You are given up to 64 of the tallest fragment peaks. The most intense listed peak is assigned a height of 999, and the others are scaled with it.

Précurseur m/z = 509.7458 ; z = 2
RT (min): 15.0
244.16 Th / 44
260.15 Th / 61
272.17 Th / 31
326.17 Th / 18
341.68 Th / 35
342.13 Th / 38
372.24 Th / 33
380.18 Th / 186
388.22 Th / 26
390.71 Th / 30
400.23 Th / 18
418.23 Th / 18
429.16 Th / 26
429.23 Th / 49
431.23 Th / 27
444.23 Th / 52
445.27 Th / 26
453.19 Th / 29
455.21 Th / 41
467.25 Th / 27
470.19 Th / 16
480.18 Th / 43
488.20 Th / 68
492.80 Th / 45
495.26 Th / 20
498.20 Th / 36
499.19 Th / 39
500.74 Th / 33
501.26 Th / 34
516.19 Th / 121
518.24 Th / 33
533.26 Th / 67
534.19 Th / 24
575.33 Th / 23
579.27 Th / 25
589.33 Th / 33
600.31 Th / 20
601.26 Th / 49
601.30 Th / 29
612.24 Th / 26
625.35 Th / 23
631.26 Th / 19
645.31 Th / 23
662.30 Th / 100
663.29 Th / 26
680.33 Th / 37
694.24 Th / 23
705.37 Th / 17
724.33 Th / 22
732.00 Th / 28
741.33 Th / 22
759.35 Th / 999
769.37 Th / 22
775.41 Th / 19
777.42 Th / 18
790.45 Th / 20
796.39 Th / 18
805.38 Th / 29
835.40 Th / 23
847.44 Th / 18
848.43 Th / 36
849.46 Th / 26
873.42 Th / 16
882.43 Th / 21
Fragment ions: y2 = 244.16, b2 = 260.15, int PED = 342.13, y7++ = 380.18, y4-H2O = 400.23, y4 = 418.23, int PEDS = 429.16, y8++ = 444.23, parent-H2O++ = 500.74, y5 = 533.26, b5 = 601.26, y6 = 662.30, y7-H2O = 741.33, y7 = 759.35
Shortlist: {"MKPEDSSPK": "99%"}
Modified residues: none
Elemental formula: C42H71N11O16S
Explained intensity: 53%
Bonds covered: 6 of 8
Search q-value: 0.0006
Residues the ladder does not order: P8-K9

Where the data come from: Sample: Phocaeicola dorei CL02T00C15. The study asks how Bacteroides species change Clostridioides difficile toxin expression in mixed biofilms. Proteomics compares Phocaeicola (Bacteroides) dorei biofilms grown alone with biofilms co-cultured with C. difficile, three biological replicates each. Sample conditions: strain: CL02T00C15; medium: SAB+ broth. Digestion enzyme: trypsin. Data acquired on timsTOF Pro.